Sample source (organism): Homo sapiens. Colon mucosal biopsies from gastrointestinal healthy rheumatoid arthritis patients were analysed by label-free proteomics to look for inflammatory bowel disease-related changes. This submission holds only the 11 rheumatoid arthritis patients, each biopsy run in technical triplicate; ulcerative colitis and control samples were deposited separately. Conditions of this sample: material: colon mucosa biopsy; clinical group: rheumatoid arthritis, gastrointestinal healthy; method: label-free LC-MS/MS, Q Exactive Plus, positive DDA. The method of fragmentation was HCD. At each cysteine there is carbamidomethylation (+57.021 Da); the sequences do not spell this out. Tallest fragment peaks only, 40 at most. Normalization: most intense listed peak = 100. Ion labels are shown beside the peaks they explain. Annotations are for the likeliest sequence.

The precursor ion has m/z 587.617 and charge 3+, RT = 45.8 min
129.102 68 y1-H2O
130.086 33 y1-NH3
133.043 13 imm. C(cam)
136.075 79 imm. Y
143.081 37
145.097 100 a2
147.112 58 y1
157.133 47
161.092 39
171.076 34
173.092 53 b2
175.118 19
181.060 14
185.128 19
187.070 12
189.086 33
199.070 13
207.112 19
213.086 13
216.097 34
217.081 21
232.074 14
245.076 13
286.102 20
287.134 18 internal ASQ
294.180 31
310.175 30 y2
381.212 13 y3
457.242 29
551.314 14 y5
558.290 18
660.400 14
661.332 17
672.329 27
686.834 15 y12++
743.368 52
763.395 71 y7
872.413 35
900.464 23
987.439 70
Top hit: TASQACLQHPDVAAYK as its M+1 isotope (prob. 0.85); TASQ[Deamidated]ACLQHPDVAAYK (prob. 0.05)
Deamidation and a 13C precursor both add about 1 Da.
Chemical formula: C75H118N22O25S | Source protein: Catenin alpha-1 (CTNNA1, P35221) | Residues: 223-238
Probable second peptide in the scan: STDEANTYFK, charge 2, m/z 588.26; its peaks: b2 189.086, y2 294.180, y3 457.242, y4 558.290, y5 672.329, y6 743.368, y7 872.413, y8 987.439